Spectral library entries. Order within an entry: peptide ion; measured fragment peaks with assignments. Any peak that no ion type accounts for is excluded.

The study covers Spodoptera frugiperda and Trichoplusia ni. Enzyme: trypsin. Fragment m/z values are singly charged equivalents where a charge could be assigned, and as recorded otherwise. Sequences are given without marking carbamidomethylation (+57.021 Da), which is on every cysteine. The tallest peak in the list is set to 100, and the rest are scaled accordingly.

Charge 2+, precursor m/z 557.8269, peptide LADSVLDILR
157.133	91	a2
158.092	8	y1-NH3
159.112	6	int SV-CO
175.119	53	y1
185.128	53	b2
185.164	18	int VL-CO
187.072	6	int AD
187.107	5	int SV
199.180	21	int IL-CO
201.123	18	int LD-CO
203.066	8	int DS
213.159	12	int VL
227.175	14	int IL
229.117	12	int LD
256.092	6	int ADS-H2O
271.176	11	y2-NH3
274.101	4	int ADS
284.125	14	int DSV-H2O
288.202	15	y2
300.155	16	b3
302.135	6	int DSV
342.202	9	int LDI
369.177	10	b4-H2O
387.185	4	b4
401.286	62	y3
516.314	27	y4
629.398	76	y5
728.466	25	y6
815.497	62	y7
912.514	6	y8-H2O
913.501	5	y8-NH3
930.523	100	y8
983.547	7	y9-H2O
1001.559	53	y9
How sure: very strong, 99%

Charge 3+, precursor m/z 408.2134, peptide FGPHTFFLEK
120.081	100	Imm-F
127.087	3	int GP-CO
129.103	15	y1-H2O
130.086	14	y1-NH3
147.113	19	y1
155.082	2	int GP
177.102	3	a2
221.103	9	int HT-H2O
235.119	10	int PH
239.116	2	int HT
258.145	12	y2-H2O
276.156	4	y2
292.140	3	int GPH
389.240	4	y3
396.193	2	int TFF
452.241	10	y7-H2O^2+
461.247	3	y7^2+
509.772	2	y8^2+
529.281	2	y9-H2O^2+
536.316	3	y4
669.323	4	b6-H2O
687.329	3	b6
784.427	11	y6
921.481	4	y7
How sure: very strong, 99%

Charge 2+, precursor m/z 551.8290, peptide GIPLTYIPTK
143.118	35	a2
147.113	14	y1
183.150	47	int IP-CO
211.144	34	int IP
345.214	67	y3
457.772	30	y8-H2O^2+
722.409	91	y6
835.489	38	y7
932.545	100	y8
How sure: very strong, 99%

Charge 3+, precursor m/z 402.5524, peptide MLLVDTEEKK
129.103	28	y1-H2O
130.086	4	y1-NH3
147.113	11	y1
185.165	47	int LV-CO
199.181	35	int LL-CO
213.160	10	int LV
217.137	76	a2
227.175	17	int LL
231.097	4	int TE
245.133	16	b2
257.199	3	y2-H2O
258.146	4	y4-H2O^2+
275.208	23	y2
328.187	3	int LVD
360.139	3	int TEE
386.242	5	y3-H2O
404.250	11	y3
424.724	9	y7^2+
475.169	4	int DTEE
481.266	3	y8^2+
515.289	4	y4-H2O
533.299	5	y4
634.343	30	y5
731.359	16	y6-H2O
749.368	100	y6
830.422	4	y7-H2O
848.436	65	y7
961.522	9	y8
How sure: very strong, 99%

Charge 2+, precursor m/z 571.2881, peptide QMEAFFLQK
120.081	36	Imm-F
129.102	19	y1-H2O
130.087	15	y1-NH3
147.113	34	y1
201.087	13	int EA
232.111	22	a2
242.096	26	b2-H2O
242.150	13	int LQ
243.080	33	b2-NH3
257.161	27	y2-H2O
258.145	54	y2-NH3
260.106	13	b2
275.171	39	y2
295.144	16	int FF
372.123	61	b3-NH3
388.256	50	y3
442.176	19	b4-H2O
443.160	53	b4-NH3
535.325	68	y4
589.242	36	b5-H2O
590.229	20	b5-NH3
682.393	78	y5
736.307	74	b6-H2O
753.431	81	y6
849.400	38	b7-H2O
864.462	19	y7-H2O
865.454	12	y7-NH3
882.474	100	y7
977.455	24	b8-H2O
1013.506	24	y8
How sure: very strong, 99%

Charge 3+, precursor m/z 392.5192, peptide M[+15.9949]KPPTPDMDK
129.103	16	y1-H2O
130.086	9	y1-NH3
147.113	17	y1
185.092	7	int PD-CO
195.113	4	int PP
199.107	1	int PT
212.140	10	b2-CH4SO
213.087	28	int PD
219.079	4	int DM-CO
244.130	4	y2-H2O
245.117	2	y2-NH3
247.075	4	int DM
262.140	24	y2
276.138	10	b2
278.151	6	int PPT-H2O
296.159	7	int PPT
309.191	5	b3-CH4SO
344.128	6	int PDM
356.166	2	b3-NH3
373.191	17	b3
406.245	8	b4-CH4SO
441.706	3	y8-H2O^2+
453.214	1	b4-NH3
459.155	22	int PDMD
470.245	3	b4
508.207	36	y4
553.286	1	b5-H2O
587.250	3	y5-H2O
605.261	100	y5
How sure: very strong, 99%